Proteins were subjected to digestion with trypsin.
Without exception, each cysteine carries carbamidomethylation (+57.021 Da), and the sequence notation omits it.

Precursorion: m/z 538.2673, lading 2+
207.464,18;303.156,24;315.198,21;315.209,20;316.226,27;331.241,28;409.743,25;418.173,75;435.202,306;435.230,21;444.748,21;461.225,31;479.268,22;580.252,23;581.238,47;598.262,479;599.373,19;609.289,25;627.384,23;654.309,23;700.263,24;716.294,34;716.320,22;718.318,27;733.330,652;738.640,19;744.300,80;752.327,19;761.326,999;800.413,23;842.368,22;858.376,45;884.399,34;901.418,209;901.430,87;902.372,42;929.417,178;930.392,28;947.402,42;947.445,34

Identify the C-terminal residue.
K, that is, lysine.

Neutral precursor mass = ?
Using (m/z − 1.00728) × 2, the mass is 1074.520 Da.

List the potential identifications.
RYDYYPAK
Chance of being right: 99%

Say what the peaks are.
315.20 (y3), 418.17 (b3-NH3), 435.20 (b3), 580.25 (b4-H2O), 581.24 (b4-NH3), 598.26 (b4), 733.33 (a5), 744.30 (b5-NH3), 761.33 (b5), 858.38 (b6), 901.42 (y7-H2O), 929.42 (b7)

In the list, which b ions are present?
b3, b4, b5, b6 and b7.

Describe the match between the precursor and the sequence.
Compared with the calculated m/z (538.2640), the error amounts to +6.1 ppm.

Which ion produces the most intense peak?
m/z 761.326: b5, the first 5 residues (RYDYY), charge 1+.